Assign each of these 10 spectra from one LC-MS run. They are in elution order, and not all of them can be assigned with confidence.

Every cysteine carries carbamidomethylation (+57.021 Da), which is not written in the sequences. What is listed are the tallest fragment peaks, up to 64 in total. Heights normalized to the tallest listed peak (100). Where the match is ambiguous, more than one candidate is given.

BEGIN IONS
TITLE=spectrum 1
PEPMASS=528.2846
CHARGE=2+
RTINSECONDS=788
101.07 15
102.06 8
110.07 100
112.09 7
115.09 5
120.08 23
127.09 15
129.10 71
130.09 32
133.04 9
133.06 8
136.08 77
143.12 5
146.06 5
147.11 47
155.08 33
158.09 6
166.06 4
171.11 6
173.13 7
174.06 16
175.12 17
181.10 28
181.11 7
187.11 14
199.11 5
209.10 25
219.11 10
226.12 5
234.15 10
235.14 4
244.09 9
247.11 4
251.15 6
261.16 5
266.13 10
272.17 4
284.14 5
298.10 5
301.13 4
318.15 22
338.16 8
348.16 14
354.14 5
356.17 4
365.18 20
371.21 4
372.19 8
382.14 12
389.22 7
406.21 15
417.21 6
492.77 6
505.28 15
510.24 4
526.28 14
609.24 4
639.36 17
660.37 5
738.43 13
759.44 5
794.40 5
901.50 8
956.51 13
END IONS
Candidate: [+26.0157]-AGYVLHQNK
P(correct): 0.80
Other candidates: anything else - 0.20
Marked peaks: 147.11 is y1, 261.16 is y2, 389.22 is y3, 526.28 is y4, 639.36 is y5, 738.43 is y6, 901.50 is y7, 155.08 is b2, 318.15 is b3, 417.21 is b4, 129.10 is y1-H2O, 130.09 is y1-NH3, 371.21 is y3-H2O, 372.19 is y3-NH3, 127.09 is a2, 251.15 is internal-LH, 266.13 is internal-HQ, 101.07 is imm(Q), 110.07 is imm(H), 136.08 is imm(Y)

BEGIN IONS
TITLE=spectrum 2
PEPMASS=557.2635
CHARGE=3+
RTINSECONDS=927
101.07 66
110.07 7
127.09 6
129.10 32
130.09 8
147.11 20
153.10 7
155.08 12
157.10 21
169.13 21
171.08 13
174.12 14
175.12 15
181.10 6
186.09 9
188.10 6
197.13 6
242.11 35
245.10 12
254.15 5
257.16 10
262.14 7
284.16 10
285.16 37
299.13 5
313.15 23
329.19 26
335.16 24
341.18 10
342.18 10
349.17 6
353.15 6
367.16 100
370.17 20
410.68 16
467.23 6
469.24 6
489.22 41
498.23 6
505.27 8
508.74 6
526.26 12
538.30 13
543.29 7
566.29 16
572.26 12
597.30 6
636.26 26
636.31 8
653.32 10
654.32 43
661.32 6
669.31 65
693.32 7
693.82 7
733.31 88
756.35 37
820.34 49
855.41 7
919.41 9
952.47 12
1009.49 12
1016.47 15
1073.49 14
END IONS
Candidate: VGQP[+15.9949]GAAGPVSPM[+15.9949]CPGR
P(correct): 0.70
Other candidates: anything else - 0.30
Marked peaks: 175.12 is y1, 329.19 is y3, 489.22 is y4, 636.26 is y5, 733.31 is y6, 367.16 is y6 2+, 820.34 is y7, 410.68 is y7 2+, 919.41 is y8, 1016.47 is y9, 508.74 is y9 2+, 1073.49 is y10, 693.32 is y14 2+, 157.10 is b2, 285.16 is b3, 526.26 is b6, 597.30 is b7, 654.32 is b8, 572.26 is y5-CH4SO, 669.31 is y6-CH4SO, 335.16 is y6-CH4SO 2+, 756.35 is y7-CH4SO, 855.41 is y8-CH4SO, 952.47 is y9-CH4SO, 1009.49 is y10-CH4SO, 661.32 is y14-CH4SO 2+, 636.31 is b8-H2O, 129.10 is a2, 257.16 is a3, 127.09 is internal-GP-CO, 155.08 is internal-GP, 169.13 is internal-PV-CO, 171.08 is internal-P[+15.9949]G, 186.09 is internal-GQ, 197.13 is internal-PV, 242.11 is internal-QP[+15.9949], 245.10 is internal-PM[+15.9949], 254.15 is internal-GPV, 284.16 is internal-PVS, 299.13 is internal-GQP[+15.9949], 313.15 is internal-P[+15.9949]GAA, 341.18 is internal-GPVS, 370.17 is internal-QP[+15.9949]GA, 467.23 is internal-P[+15.9949]GAAGP, 101.07 is imm(Q), 693.82 is y14 2+ isotope

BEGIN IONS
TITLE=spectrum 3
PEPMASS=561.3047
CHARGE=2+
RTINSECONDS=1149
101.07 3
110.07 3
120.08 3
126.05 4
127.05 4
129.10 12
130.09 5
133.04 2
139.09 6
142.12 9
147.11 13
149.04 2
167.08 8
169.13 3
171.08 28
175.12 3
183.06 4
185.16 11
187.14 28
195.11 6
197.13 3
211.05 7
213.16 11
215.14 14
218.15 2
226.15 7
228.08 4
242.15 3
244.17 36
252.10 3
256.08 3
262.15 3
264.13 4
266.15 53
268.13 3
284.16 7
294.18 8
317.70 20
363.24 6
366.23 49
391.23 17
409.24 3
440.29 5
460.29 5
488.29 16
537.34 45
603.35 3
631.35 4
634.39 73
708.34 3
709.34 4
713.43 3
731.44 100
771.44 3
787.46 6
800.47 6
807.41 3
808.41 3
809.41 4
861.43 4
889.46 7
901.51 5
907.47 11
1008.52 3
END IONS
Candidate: ITCP[+15.9949]PPPVPK
P(correct): 0.75
Other candidates: anything else - 0.25
Marked peaks: 147.11 is y1, 244.17 is y2, 440.29 is y4, 537.34 is y5, 634.39 is y6, 317.70 is y6 2+, 907.47 is y8, 1008.52 is y9, 215.14 is b2, 129.10 is y1-H2O, 130.09 is y1-NH3, 226.15 is y2-H2O, 197.13 is b2-H2O, 187.14 is a2, 294.18 is internal-PPV, 391.23 is internal-PPPV, 488.29 is internal-PPPVP, 133.04 is imm(C(cam))

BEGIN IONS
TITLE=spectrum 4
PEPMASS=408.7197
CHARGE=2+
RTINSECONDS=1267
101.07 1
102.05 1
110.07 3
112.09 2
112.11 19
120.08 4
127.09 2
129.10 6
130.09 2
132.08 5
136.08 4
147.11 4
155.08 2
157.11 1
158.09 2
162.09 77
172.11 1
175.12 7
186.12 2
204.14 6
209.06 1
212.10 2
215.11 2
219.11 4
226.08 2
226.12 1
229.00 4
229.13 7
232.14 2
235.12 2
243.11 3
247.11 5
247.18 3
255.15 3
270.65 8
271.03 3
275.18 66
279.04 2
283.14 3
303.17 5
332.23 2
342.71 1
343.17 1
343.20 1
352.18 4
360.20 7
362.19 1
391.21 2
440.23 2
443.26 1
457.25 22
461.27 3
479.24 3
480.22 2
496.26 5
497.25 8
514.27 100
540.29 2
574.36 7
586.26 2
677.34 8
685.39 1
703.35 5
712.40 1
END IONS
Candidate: unidentified

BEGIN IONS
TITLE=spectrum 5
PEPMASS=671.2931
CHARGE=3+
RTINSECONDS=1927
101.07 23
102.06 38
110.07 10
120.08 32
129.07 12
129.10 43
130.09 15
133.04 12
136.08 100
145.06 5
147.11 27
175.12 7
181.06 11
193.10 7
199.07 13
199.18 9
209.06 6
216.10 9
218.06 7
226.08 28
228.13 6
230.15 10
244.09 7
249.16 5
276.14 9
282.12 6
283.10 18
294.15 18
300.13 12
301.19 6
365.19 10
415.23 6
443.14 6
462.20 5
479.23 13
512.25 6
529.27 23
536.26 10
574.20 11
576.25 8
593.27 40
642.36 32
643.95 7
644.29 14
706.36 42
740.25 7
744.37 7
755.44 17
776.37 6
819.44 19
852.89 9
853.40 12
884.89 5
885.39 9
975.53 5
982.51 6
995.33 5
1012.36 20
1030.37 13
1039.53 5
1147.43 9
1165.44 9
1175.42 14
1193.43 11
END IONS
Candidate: unidentified

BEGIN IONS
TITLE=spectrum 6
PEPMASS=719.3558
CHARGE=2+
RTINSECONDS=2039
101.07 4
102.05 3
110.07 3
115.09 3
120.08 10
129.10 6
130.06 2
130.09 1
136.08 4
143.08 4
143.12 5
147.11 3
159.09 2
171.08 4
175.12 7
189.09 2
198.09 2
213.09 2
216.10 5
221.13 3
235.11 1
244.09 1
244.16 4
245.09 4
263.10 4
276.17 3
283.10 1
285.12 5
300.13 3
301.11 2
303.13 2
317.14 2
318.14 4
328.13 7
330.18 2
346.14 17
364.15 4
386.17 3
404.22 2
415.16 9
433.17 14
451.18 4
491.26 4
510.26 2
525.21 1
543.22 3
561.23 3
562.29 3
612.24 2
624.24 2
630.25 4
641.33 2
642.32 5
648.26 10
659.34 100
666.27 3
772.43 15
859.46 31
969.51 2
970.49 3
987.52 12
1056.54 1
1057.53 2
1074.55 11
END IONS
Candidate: [+27.9949]-FSTSQSLPASQTR
P(correct): 0.70
Other candidates: FS[+27.9949]TSQSLPASQTR - 0.20
Localization is not certain.
Source protein: Murinoglobulin-1 (Mug1, P28665)
Marked peaks (first sequence): 175.12 is y1, 276.17 is y2, 404.22 is y3, 491.26 is y4, 562.29 is y5, 659.34 is y6, 330.18 is y6 2+, 772.43 is y7, 859.46 is y8, 987.52 is y9, 1074.55 is y10, 263.10 is b2, 364.15 is b3, 451.18 is b4, 666.27 is b6, 641.33 is y6-H2O, 642.32 is y6-NH3, 969.51 is y9-H2O, 970.49 is y9-NH3, 1056.54 is y10-H2O, 1057.53 is y10-NH3, 245.09 is b2-H2O, 346.14 is b3-H2O, 433.17 is b4-H2O, 561.23 is b5-H2O, 648.26 is b6-H2O, 235.11 is a2, 171.08 is internal-ST-H2O, 189.09 is internal-ST, 198.09 is internal-SQ-H2O, 216.10 is internal-SQ, 285.12 is internal-SQS-H2O, 303.13 is internal-SQS, 317.14 is internal-TSQ, 101.07 is imm(Q), 120.08 is imm(F)

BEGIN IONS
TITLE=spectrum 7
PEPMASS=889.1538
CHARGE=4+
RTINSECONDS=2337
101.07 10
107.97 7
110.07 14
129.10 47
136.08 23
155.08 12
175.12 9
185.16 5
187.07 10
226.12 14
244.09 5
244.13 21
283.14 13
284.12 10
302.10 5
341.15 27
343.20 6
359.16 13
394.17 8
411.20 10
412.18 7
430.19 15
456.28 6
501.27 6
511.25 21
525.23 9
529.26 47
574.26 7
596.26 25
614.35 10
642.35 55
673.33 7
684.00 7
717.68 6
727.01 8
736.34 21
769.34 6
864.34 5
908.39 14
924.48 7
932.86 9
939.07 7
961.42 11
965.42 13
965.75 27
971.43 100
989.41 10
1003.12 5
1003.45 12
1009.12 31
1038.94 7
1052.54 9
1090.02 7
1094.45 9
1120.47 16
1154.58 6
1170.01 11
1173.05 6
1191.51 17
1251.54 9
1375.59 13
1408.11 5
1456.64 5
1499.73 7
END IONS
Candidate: ADDKVLPGQQYVYVLHANEPSPGEGDSNCVTR plus a calcium ion in place of two protons (+37.947 Da), site not determined
P(correct): 0.90
Source protein: Ceruloplasmin (Cp, Q61147)
Marked peaks: 175.12 is y1, 736.34 is y6, 908.39 is y8, 1094.45 is y10, 1191.51 is y11, 596.26 is y11 2+, 1375.59 is y13, 864.34 is y16 2+, 932.86 is y17 2+, 989.41 is y18 2+, 1038.94 is y19 2+, 1120.47 is y20 2+, 1170.01 is y21 2+, 1251.54 is y22 2+, 1408.11 is y25 2+, 939.07 is y25 3+, 1456.64 is y26 2+, 971.43 is y26 3+, 1009.12 is y27 3+, 187.07 is b2, 302.10 is b3, 430.19 is b4, 529.26 is b5, 642.35 is b6, 924.48 is b9, 1052.54 is b10, 1090.02 is b19 2+, 727.01 is b19 3+, 412.18 is b4-H2O, 511.25 is b5-H2O, 1173.05 is b21-H2O 2+, 501.27 is a5, 614.35 is a6, 155.08 is internal-PG, 244.09 is internal-GEG, 244.13 is internal-DK, 283.14 is internal-PGQ, 284.12 is internal-PGE, 341.15 is internal-PGEG, 343.20 is internal-DKV, 359.16 is internal-DDK, 411.20 is internal-PGQQ, 456.28 is internal-DKVL, 525.23 is internal-PSPGEG, 574.26 is internal-PGQQY, 673.33 is internal-PGQQYV, 101.07 is imm(Q), 110.07 is imm(H), 136.08 is imm(Y)

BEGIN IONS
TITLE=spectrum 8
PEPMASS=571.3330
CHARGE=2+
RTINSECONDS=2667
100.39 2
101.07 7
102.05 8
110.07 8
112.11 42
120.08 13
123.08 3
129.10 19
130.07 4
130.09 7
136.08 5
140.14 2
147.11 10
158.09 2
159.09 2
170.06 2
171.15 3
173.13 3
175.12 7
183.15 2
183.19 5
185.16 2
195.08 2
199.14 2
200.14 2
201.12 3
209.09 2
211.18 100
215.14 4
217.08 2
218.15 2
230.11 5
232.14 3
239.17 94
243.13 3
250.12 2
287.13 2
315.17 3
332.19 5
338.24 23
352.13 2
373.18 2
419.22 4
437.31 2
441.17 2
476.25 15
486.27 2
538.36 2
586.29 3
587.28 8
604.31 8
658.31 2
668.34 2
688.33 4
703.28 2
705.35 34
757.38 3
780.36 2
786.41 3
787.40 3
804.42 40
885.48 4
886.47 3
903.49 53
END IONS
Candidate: [+26.0157]-VLVVTQGSNAK
P(correct): 0.80
Other candidates: anything else - 0.20
Marked peaks: 147.11 is y1, 218.15 is y2, 332.19 is y3, 419.22 is y4, 476.25 is y5, 604.31 is y6, 705.35 is y7, 804.42 is y8, 903.49 is y9, 239.17 is b2, 338.24 is b3, 437.31 is b4, 538.36 is b5, 129.10 is y1-H2O, 130.09 is y1-NH3, 200.14 is y2-H2O, 201.12 is y2-NH3, 315.17 is y3-NH3, 230.11 is y5-NH3 2+, 586.29 is y6-H2O, 587.28 is y6-NH3, 688.33 is y7-NH3, 786.41 is y8-H2O, 885.48 is y9-H2O, 886.47 is y9-NH3, 211.18 is a2, 171.15 is internal-VV-CO, 199.14 is internal-VV, 287.13 is internal-TQG, 101.07 is imm(Q)

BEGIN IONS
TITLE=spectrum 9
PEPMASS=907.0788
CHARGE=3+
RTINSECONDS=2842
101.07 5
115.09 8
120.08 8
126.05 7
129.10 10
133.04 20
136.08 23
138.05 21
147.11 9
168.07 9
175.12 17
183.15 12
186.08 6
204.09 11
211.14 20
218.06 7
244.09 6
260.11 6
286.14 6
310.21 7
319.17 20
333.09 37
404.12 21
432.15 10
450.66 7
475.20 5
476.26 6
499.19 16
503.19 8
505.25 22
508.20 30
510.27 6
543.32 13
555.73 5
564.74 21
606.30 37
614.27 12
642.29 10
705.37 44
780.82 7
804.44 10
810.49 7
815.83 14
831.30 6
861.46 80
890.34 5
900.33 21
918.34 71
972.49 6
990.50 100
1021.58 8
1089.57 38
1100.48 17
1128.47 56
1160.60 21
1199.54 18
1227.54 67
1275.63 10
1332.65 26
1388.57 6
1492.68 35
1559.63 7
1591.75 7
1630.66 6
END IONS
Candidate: DTCRGD[-18.0106]SGSPLVCGDAVEGVVTWGSR
P(correct): 0.30
Other candidates: D[-18.0106]TCRGDSGSPLVCGDAVEGVVTWGSR - 0.30; DTCRGDS[-18.0106]GSPLVCGDAVEGVVTWGSR - 0.15; DT[-18.0106]CRGDSGSPLVCGDAVEGVVTWGSR - 0.10; anything else - 0.15
Localization is not certain.
Source protein: Complement factor D (Cfd, P03953)
Marked peaks (first sequence): 175.12 is y1, 319.17 is y3, 505.25 is y4, 606.30 is y5, 705.37 is y6, 804.44 is y7, 861.46 is y8, 990.50 is y9, 1089.57 is y10, 1160.60 is y11, 1275.63 is y12, 1332.65 is y13, 1492.68 is y14, 1591.75 is y15, 831.30 is b8, 918.34 is b9, 508.20 is b10 2+, 1128.47 is b11, 564.74 is b11 2+, 1227.54 is b12, 614.27 is b12 2+, 1559.63 is b15, 1630.66 is b16, 815.83 is b16 2+, 972.49 is y9-H2O, 900.33 is b9-H2O, 450.66 is b9-H2O 2+, 499.19 is b10-H2O 2+, 555.73 is b11-H2O 2+, 890.34 is a9, 1100.48 is a11, 1199.54 is a12, 183.15 is internal-PL-CO, 211.14 is internal-PL, 218.06 is internal-CG, 244.09 is internal-GDA, 260.11 is internal-VC, 286.14 is internal-DAV, 310.21 is internal-PLV, 333.09 is internal-CGD, 404.12 is internal-CGDA, 432.15 is internal-VCGD, 642.29 is internal-PLVCGD, 133.04 is imm(C(cam))

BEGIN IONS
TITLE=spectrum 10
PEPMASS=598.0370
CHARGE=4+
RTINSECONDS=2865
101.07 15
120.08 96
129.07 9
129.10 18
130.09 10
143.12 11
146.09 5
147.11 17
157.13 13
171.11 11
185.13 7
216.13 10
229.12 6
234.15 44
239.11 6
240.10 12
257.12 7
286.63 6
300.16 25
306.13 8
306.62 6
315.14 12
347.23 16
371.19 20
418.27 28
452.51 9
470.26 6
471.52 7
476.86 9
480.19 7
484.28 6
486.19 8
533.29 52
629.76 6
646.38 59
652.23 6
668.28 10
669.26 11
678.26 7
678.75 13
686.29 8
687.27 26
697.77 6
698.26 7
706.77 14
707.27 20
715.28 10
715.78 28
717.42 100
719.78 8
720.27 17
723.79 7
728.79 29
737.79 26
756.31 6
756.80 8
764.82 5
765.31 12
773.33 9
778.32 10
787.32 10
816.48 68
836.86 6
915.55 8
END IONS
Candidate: QQNSNGGFSSTQDTVVALDALSK plus a sodium ion in place of a proton (+21.982 Da), site not determined
P(correct): 0.90
Marked peaks: 147.11 is y1, 234.15 is y2, 347.23 is y3, 418.27 is y4, 533.29 is y5, 646.38 is y6, 717.42 is y7, 816.48 is y8, 915.55 is y9, 257.12 is b2, 686.29 is b7, 129.10 is y1-H2O, 130.09 is y1-NH3, 216.13 is y2-H2O, 239.11 is b2-H2O, 240.10 is b2-NH3, 668.28 is b7-H2O, 669.26 is b7-NH3, 101.07 is a1, 143.12 is internal-VA-CO, 157.13 is internal-AL-CO, 171.11 is internal-VA, 185.13 is internal-AL, 229.12 is internal-LD, 300.16 is internal-ALD, 371.19 is internal-ALDA, 120.08 is imm(F)

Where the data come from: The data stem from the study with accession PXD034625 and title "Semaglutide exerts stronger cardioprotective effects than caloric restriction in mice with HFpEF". The specimen is from Mus musculus. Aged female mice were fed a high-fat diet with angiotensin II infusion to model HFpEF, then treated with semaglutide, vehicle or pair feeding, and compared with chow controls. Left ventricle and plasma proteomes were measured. Conditions of this sample: material: blood plasma. The sample was digested using trypsin. Frag. method: HCD.